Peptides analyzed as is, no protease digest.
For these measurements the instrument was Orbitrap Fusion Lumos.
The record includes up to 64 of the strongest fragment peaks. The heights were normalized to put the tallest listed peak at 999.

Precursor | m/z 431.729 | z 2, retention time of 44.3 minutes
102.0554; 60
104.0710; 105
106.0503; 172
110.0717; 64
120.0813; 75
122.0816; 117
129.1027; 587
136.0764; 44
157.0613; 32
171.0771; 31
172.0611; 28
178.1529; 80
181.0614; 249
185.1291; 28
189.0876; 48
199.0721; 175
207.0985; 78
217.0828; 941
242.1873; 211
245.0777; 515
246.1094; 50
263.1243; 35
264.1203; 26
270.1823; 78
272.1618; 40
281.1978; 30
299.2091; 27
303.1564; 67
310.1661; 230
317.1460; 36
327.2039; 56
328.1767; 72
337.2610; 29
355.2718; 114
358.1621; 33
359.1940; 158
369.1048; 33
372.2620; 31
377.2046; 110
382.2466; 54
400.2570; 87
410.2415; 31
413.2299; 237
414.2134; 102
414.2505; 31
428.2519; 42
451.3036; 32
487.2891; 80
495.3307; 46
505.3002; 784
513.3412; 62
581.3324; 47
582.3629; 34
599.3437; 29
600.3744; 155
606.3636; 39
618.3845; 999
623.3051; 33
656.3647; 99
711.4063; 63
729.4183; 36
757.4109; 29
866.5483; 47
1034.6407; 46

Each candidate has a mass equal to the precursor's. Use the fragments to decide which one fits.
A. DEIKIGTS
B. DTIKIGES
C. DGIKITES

Option A.

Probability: 99%
Labelled peaks: 102.0554 -> Imm-E | 106.0503 -> y1 | 189.0876 -> y2-H2O | 207.0985 -> y2 | 217.0828 -> a2 | 242.1873 -> internal-IK | 245.0777 -> b2 | 246.1094 -> y3-H2O | 264.1203 -> y3 | 272.1618 -> internal-IGT | 299.2091 -> internal-KIG | 355.2718 -> internal-IKI | 358.1621 -> b3 | 359.1940 -> y4-H2O | 377.2046 -> y4 | 400.2570 -> internal-KIGT | 487.2891 -> y5-H2O | 505.3002 -> y5 | 581.3324 -> b5-H2O | 599.3437 -> b5 | 600.3744 -> y6-H2O | 618.3845 -> y6 | 656.3647 -> b6 | 729.4183 -> y7-H2O | 757.4109 -> b7